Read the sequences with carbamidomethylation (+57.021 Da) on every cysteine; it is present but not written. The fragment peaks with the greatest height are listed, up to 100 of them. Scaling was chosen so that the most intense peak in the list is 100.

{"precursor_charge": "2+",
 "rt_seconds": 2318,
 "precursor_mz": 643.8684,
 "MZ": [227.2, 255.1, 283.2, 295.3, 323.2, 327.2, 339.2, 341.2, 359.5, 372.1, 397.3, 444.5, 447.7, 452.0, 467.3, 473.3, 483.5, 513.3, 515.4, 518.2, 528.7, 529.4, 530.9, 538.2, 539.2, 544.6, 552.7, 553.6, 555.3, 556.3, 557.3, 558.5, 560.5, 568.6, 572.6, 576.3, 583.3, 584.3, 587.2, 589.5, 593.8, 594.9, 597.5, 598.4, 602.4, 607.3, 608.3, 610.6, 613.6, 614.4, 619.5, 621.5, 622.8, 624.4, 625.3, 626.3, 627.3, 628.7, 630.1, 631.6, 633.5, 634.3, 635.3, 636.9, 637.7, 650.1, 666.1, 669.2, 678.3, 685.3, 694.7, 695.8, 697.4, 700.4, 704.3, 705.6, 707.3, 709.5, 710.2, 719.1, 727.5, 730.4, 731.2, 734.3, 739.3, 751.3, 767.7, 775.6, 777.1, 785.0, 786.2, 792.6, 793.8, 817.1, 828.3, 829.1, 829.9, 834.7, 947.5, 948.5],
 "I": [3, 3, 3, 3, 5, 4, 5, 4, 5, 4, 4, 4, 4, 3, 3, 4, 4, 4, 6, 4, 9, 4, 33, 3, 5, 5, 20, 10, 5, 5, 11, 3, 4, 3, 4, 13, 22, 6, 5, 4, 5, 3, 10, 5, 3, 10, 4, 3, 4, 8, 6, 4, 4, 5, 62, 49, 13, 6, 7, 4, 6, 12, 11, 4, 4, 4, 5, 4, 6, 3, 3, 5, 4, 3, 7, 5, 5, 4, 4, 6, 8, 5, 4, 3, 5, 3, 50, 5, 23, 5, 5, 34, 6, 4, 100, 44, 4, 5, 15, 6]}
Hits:
* LLIGWM(ox)PTAIR: probable, 90%
PTMs: oxidation on M6
Formula: C60H99N15O14S
Calculated monoisotopic mass: 1285.7217 Da
Precursor mass error: +0.5 ppm
Share of listed intensity explained: 13%
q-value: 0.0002
Source protein: Nucleoporin 160 (NUP160, A0A3Q2I032)
Observed mass: 1285.722 Da
Annotated peaks:
- b2+, 227.2
- b4+, 397.3
- y9++, 530.9
- y5+, 557.3
- y5+ iso1, 558.5
- b5+, 583.3
- b5+ iso1, 584.3
- y6+, 704.3
- b6+, 730.4
- y8+, 947.5
- y8+ iso1, 948.5

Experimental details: Organism of origin: Equus caballus. Proteins were subjected to digestion with trypsin. Acquired on Orbitrap Fusion. Fragments were measured at unit resolution, so match them within 0.5 m/z.